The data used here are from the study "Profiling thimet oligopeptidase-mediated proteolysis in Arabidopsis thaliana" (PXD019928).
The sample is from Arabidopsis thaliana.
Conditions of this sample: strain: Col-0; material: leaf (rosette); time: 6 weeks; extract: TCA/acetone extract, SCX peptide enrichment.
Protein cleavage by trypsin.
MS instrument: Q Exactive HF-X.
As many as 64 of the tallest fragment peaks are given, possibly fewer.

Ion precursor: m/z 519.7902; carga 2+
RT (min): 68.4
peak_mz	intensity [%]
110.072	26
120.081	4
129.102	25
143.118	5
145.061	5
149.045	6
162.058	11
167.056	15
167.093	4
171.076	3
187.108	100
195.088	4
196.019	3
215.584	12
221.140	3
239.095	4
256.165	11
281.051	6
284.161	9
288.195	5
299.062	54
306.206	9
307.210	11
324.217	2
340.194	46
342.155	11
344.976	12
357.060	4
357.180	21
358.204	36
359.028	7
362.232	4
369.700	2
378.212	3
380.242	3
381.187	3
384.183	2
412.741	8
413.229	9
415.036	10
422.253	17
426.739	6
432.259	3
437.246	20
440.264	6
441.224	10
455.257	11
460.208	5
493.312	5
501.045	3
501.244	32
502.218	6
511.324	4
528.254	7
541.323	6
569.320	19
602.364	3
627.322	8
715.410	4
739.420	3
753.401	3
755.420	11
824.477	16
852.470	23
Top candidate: unassigned
Measured neutral mass: 1037.566 Da